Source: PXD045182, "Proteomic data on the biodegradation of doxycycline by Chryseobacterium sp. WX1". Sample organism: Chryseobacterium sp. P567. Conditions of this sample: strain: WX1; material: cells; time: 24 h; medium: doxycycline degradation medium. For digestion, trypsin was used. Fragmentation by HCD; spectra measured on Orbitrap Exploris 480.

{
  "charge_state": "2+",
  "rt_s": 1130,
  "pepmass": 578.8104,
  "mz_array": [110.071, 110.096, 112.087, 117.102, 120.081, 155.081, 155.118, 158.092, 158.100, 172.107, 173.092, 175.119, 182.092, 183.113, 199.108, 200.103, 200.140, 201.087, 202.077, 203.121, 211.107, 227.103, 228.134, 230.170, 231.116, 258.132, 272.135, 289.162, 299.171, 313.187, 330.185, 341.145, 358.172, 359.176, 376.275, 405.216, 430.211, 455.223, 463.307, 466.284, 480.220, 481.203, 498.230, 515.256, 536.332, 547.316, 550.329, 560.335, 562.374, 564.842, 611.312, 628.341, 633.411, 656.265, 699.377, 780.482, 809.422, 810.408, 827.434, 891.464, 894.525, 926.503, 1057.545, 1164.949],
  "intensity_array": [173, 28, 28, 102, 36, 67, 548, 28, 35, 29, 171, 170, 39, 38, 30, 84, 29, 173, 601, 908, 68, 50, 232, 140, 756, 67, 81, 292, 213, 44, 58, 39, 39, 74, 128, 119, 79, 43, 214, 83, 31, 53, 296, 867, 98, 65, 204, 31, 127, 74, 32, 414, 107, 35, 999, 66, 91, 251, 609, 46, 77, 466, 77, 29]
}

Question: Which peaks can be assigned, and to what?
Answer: 112.087 -> immonium R-NH3; 158.092 -> y1-NH3; 172.107 -> QA-CO internal; 175.119 -> y1; 199.108 -> PE-CO internal; 200.103 -> QA internal; 200.140 -> VQ-CO internal; 203.121 -> a2; 227.103 -> PE internal; 228.134 -> VQ internal; 231.116 -> b2; 272.135 -> y2-NH3; 289.162 -> y2; 299.171 -> VQA internal; 313.187 -> QAL internal; 330.185 -> b3; 341.145 -> PEN internal; 359.176 -> MVQ internal; 405.216 -> y7-H2O^2; 430.211 -> MVQA internal; 498.230 -> y4-NH3; 515.256 -> y4; 611.312 -> y5-NH3; 628.341 -> y5; 699.377 -> y6; 809.422 -> y7-H2O; 810.408 -> y7-NH3; 827.434 -> y7; 926.503 -> y8; 1057.545 -> y9

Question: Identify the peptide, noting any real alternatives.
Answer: VMVQALPENR
Assignment confidence: almost certain, 99%

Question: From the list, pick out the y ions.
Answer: y1, y2, y4, y5, y6, y7, y8 and y9.

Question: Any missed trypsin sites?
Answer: Zero missed sites.

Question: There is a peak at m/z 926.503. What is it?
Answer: m/z 926.503 is labelled y8, which refers to the last 8 residues (VQALPENR), charge 1+.